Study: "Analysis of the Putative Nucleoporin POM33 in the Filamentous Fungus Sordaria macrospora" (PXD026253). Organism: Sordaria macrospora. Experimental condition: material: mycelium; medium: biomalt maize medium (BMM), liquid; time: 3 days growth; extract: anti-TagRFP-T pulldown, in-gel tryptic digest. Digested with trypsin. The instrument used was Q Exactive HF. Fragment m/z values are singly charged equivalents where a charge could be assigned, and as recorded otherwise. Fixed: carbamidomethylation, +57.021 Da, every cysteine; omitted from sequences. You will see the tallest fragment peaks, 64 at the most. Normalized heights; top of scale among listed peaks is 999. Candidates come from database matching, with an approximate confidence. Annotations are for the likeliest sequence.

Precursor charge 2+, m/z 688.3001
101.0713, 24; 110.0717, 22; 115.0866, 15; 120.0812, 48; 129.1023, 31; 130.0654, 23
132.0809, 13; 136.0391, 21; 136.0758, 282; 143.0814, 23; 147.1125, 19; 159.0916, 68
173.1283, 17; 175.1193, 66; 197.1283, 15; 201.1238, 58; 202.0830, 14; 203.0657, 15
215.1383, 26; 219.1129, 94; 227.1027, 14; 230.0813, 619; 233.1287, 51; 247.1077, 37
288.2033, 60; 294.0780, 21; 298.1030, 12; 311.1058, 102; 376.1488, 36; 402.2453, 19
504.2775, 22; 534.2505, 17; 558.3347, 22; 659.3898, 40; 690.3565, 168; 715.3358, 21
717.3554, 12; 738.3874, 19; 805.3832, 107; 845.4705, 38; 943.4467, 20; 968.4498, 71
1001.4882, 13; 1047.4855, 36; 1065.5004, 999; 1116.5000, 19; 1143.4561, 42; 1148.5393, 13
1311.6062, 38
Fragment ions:
y(1)+ 175.1193
y(2)+ 288.2033
y(4)+ 504.2775
y(5)+ 690.3565
y(6)+ 805.3832
y(7)+ 968.4498
y(8)+ 1065.5004
b(2)+ 311.1058
y(8)-H2O+ 1047.4855
y(9)-CH4SO+ 1148.5393
b(2)-CH4SO+ 247.1077
internal PYD 376.1488
imm(Y) 136.0758
imm(W) 159.0916
Interpretation: YM[+15.9949]PYDWSELR (prob. 99%)
Elemental formula: C63H86N14O19S | Precursor mass error: -4.2 ppm | Intensity explained: 58% | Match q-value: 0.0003 | Protein: Aldehyde dehydrogenase (SMACR_06187, A0A8S8ZXX4) | Protein positions: 469-478 | Organism: Sordaria macrospora